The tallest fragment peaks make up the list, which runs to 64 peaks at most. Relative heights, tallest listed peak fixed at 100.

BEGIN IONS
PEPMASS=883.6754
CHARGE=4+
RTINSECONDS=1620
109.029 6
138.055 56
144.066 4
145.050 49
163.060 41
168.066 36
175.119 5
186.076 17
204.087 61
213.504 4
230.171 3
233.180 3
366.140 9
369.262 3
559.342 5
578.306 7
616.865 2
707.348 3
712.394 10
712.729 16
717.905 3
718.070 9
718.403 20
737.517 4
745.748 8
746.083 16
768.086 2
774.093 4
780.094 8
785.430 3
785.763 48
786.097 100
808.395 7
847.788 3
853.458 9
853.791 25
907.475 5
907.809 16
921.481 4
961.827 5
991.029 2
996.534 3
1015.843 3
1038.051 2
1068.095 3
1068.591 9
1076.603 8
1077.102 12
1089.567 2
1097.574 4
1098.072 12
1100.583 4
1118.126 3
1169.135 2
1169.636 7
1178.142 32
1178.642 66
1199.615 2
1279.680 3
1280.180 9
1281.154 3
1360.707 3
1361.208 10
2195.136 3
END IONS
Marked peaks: 175.12 (y1 +R), 578.31 (y4 +FQQ), 707.35 (y5 +E), 808.40 (y6 +T), 921.48 (y7 +I), 737.52 (b1 +(tmtpro)-K(tmtpro)), 369.26 (b1(2+)), 559.34 (b4(2+) +WGH), 138.06 (oxonium HexNAc fragment), 144.07 (oxonium HexNAc fragment), 168.07 (oxonium HexNAc-2H2O), 186.08 (oxonium HexNAc-H2O), 204.09 (oxonium HexNAc), 366.14 (oxonium HexHexNAc), 718.07 (Y0(3+)), 785.76 (Y1(3+)), 853.46 (Y2(3+)), 907.48 (Y3(3+)), 1076.60 (Y0(2+)), 1178.14 (Y1(2+)), 1279.68 (Y2(2+)), 1360.71 (Y3(2+)), 718.40 (Y0(3+)+i), 786.10 (Y1(3+)+i), 853.79 (Y2(3+)+i), 907.81 (Y3(3+)+i), 1077.10 (Y0(2+)+i), 1178.64 (Y1(2+)+i), 1280.18 (Y2(2+)+i), 1361.21 (Y3(2+)+i)
Potential peptides: {"(tmtpro)-K(tmtpro)WGHN(HexNAc2Hex6)ITEFQQR via the M+1 peak": 0.90}
Modifications: a TMTpro tag on the N-terminus, a TMTpro tag on K1 and an N-glycan of composition HexNAc2Hex6 on N5
Formula: C137[13C]14H238N26[15N]4O65
Intensity explained: 71%
Protein's organism: Homo sapiens
Order not fixed by the main ion series: W2-H4, F9-Q11

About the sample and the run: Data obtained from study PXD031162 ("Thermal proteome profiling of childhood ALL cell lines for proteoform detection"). Origin (species): Homo sapiens. Recorded for this sample: material: cells; health: childhood B cell precursor acute lymphoblastic leukemia; extract: soluble protein after heat treatment; fraction: 56. Protein digestion was performed with trypsin. Mass spectrometer Q Exactive HF, fragmentation HCD.